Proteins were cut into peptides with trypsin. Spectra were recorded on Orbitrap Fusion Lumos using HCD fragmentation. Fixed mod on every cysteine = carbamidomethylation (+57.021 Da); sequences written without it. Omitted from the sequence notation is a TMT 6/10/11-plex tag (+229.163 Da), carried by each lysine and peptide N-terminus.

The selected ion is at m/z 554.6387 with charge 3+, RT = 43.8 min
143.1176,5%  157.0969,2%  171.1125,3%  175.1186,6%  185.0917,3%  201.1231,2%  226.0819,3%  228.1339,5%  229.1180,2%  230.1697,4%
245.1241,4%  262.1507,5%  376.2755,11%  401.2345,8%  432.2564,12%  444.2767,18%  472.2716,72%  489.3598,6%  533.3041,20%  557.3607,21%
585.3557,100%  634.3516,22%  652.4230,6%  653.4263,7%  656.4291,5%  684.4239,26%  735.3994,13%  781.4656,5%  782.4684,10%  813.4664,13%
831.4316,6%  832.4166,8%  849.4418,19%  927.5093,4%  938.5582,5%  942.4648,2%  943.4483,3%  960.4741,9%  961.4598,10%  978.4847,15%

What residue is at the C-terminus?
R (arginine).

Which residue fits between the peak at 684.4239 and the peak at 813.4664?
The residue matching the gap of 129.0425 is glutamate (E), residue mass 129.0426.

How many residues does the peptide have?
Its length is 15 residues.

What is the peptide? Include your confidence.
GGGALVENTTTGLSR (99%)

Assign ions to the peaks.
175.1186: y1 +R; 262.1507: y2 +S; 432.2564: y4 +GL; 533.3041: y5 +T; 634.3516: y6 +T; 735.3994: y7 +T; 849.4418: y8 +N; 978.4847: y9 +E; 401.2345: b3 +GGG; 472.2716: b4 +A; 585.3557: b5 +L; 684.4239: b6 +V; 813.4664: b7 +E; 927.5093: b8 +N; 245.1241: y2-NH3; 831.4316: y8-H2O; 832.4166: y8-NH3; 960.4741: y9-H2O; 961.4598: y9-NH3; 444.2767: a4; 557.3607: a5; 656.4291: a6; 143.1176: internal-GL-CO; 171.1125: internal-GL; 201.1231: internal-LS; 229.1180: internal-VE; 230.1697: whole tag

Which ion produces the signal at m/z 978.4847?
m/z 978.4847 is labelled y9, which refers to the last 9 residues (ENTTTGLSR), charge 1+.

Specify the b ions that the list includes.
b3, b4, b5, b6, b7 and b8.